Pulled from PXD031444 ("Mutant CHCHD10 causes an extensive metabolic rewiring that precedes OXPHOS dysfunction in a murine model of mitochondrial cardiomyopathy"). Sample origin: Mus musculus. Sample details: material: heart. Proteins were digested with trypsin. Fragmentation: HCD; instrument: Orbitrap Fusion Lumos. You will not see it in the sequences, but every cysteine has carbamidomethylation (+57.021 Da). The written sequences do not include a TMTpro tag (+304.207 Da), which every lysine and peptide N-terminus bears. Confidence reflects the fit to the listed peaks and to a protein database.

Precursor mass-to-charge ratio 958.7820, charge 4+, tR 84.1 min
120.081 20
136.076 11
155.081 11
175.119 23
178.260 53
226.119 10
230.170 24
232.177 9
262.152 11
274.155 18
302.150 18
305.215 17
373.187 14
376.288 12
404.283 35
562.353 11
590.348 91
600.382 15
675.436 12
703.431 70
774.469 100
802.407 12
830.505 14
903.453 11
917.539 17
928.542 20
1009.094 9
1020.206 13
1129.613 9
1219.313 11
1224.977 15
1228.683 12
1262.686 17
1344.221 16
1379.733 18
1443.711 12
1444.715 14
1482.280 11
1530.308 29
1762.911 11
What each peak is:
m/z 120.081: immonium F
m/z 136.076: immonium Y
m/z 155.081: internal-PG
m/z 175.119: y(1)
m/z 226.119: internal-APG
m/z 302.150: internal-PGF
m/z 305.215: whole tag
m/z 373.187: internal-APGF
m/z 376.288: a(1)
m/z 404.283: b(1)
m/z 562.353: a(3)
m/z 590.348: b(3)
m/z 600.382: y(5)
m/z 675.436: a(4)
m/z 703.431: b(4)
m/z 774.469: b(5)
m/z 928.542: b(7)
m/z 1020.206: y(20)³⁺
Proposed sequence: VGEIAPGFAYSEYEKEYEKEQALIR
How sure: 0.90
Alternative assignments: none in contention
Precursor mass error: +11.4 ppm
Share of listed intensity explained: 59%
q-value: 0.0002
Protein match: Titin (Ttn, A2ASS6)
Precursor neutral mass: 3831.099 Da